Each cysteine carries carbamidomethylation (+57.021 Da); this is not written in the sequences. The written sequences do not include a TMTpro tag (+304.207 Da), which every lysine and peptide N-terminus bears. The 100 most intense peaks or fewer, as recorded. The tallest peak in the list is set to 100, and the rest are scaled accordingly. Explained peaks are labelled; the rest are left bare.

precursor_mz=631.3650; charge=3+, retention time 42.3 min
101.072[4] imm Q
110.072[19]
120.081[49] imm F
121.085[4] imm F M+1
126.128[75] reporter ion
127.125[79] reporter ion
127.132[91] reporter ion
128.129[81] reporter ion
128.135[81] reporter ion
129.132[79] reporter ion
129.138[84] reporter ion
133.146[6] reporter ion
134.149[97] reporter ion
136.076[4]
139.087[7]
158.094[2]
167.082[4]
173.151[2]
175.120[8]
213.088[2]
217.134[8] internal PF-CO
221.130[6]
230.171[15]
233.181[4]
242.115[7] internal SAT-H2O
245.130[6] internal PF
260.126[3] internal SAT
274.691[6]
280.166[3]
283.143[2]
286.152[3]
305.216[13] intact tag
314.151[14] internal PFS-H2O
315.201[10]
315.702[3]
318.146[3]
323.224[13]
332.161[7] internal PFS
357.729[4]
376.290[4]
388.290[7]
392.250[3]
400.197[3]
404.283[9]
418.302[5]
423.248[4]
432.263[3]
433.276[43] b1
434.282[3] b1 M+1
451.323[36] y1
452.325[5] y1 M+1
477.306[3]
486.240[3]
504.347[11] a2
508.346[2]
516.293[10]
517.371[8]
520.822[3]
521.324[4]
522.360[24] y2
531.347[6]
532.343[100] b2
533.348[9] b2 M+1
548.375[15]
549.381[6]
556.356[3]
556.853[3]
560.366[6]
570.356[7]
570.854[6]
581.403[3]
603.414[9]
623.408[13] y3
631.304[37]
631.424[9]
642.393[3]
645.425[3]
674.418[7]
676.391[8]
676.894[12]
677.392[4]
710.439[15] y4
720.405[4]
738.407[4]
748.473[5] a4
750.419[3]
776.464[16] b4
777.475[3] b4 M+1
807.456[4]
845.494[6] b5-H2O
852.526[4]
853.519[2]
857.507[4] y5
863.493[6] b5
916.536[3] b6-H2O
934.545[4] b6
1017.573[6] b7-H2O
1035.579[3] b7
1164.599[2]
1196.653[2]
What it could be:
* QVPFSATFSTAK (99%)
Mods: only the fixed ones | Formula: C75[13C]14H140N16[15N]4O24 | Precursor mass error: +1.7 ppm | Cleavages seen: 10 of 11 | Species: Mus musculus

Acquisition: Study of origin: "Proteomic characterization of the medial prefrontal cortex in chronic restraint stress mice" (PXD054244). In terms of species, the sample is from Mus musculus. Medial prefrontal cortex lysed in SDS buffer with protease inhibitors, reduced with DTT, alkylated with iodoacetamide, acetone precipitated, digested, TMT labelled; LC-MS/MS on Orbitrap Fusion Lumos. The sample: material: medial prefrontal cortex. The protein sample was treated with trypsin for digestion. Instrument of acquisition: Orbitrap Fusion Lumos.